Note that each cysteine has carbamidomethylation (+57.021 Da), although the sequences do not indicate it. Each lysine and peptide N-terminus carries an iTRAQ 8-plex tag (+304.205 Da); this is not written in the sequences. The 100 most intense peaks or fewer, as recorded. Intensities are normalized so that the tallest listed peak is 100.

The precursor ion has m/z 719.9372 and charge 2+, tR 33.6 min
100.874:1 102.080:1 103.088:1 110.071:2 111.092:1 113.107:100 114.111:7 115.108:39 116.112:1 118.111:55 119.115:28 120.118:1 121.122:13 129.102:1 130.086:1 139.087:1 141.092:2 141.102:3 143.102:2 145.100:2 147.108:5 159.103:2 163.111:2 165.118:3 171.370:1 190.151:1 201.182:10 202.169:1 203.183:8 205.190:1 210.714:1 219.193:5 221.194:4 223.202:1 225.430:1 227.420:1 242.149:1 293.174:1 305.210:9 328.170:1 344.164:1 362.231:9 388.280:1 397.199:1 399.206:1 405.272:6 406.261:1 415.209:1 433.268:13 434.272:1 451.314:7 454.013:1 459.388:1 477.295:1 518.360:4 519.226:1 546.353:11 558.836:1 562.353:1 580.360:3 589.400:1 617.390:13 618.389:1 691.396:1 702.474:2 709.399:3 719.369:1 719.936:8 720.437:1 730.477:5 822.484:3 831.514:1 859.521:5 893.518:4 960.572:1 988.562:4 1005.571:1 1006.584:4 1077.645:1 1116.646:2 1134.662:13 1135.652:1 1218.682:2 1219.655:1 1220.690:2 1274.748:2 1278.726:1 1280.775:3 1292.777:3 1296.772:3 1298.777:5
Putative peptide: GALALEEK
Chance of being right: 99%
Chemical formula: C50[13C]14H111N15[15N]2O19; Precursor mass error: -3.8 ppm; Intensity explained: 75%; Cleavages seen: 7 of 7; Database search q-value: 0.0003
Peak identities:
* 113.11 = reporter ion
* 114.11 = reporter ion
* 115.11 = reporter ion
* 116.11 = reporter ion
* 118.11 = reporter ion
* 119.12 = reporter ion
* 120.12 = reporter ion
* 121.12 = reporter ion
* 305.21 = whole tag
* 362.23 = b1
* 405.27 = a2
* 433.27 = b2
* 434.27 = b2 13C
* 451.31 = y1
* 518.36 = a3
* 546.35 = b3
* 562.35 = y2-H2O
* 580.36 = y2
* 617.39 = b4
* 618.39 = b4 13C
* 691.40 = y3-H2O
* 702.47 = a5
* 709.40 = y3
* 719.94 = precursor(2+)
* 720.44 = precursor(2+) 13C
* 730.48 = b5
* 822.48 = y4
* 859.52 = b6
* 893.52 = y5
* 988.56 = b7
* 1077.65 = y7

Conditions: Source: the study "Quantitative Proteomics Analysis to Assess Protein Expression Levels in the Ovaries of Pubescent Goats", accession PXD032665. The material is from Capra hircus. Proteolysis was carried out with trypsin. Run on Q Exactive HF.